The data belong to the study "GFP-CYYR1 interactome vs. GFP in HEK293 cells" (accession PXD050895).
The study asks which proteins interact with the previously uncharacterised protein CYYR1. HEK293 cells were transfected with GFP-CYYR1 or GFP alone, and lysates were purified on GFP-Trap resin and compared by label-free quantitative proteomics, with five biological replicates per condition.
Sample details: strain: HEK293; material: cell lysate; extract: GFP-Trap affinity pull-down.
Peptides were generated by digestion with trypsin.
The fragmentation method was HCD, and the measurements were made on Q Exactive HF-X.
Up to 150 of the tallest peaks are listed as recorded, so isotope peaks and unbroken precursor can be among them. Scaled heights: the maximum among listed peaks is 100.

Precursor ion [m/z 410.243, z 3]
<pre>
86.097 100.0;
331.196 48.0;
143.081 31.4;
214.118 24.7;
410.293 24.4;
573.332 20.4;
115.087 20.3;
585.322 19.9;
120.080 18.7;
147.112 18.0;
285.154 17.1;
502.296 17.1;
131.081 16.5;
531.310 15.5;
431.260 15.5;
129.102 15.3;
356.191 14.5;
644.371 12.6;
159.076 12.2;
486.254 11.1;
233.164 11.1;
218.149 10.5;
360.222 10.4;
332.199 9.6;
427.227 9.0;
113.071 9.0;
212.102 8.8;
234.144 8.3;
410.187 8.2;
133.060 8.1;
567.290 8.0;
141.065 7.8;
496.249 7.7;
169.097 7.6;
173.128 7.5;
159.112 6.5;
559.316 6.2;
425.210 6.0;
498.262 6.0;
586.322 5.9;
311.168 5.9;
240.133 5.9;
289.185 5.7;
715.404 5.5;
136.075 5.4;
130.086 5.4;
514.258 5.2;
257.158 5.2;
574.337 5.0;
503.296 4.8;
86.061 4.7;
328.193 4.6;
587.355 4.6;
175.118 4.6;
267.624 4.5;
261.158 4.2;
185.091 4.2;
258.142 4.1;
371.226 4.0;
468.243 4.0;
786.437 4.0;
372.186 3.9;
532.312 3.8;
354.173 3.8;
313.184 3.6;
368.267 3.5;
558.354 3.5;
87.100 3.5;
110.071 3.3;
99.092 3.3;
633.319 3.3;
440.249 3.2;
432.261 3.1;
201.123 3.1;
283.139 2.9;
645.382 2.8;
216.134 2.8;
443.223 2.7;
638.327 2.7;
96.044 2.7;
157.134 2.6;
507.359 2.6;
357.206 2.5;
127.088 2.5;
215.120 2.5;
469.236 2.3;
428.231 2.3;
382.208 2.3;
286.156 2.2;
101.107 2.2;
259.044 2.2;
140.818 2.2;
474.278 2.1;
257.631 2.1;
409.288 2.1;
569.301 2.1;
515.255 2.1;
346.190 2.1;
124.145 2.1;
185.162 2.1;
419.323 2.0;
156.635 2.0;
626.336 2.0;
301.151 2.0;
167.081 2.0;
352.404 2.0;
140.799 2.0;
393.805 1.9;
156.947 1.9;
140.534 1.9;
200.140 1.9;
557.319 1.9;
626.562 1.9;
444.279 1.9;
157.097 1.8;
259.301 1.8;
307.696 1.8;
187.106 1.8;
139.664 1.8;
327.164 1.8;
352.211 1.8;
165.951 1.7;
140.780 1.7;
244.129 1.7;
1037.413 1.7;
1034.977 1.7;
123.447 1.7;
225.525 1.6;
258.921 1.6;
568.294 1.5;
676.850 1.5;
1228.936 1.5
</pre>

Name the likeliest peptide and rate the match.
KEIDVISIPSK
Confidence in the match: confident, 99%

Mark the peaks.
86.097 = L/I immonium; 331.196 = y3; 585.322 = b5; 147.112 = y1; 531.310 = y5; 129.102 = y1-H2O; 486.254 = b4; 332.199 = y3 M+1; 234.144 = y2; 586.322 = b5 M+1; 240.133 = b2-H2O; 130.086 = y1-NH3; 258.142 = b2; 371.226 = b3; 468.243 = b4-H2O; 532.312 = y5 M+1; 313.184 = y3-H2O; 87.100 = L/I immonium M+1; 216.134 = y2-H2O; 101.107 = a1; 444.279 = y4; 157.097 = y3-H2O++

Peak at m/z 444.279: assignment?
The peak at m/z 444.279 is the ion y4, which here means the last 4 residues (IPSK), charge 1+.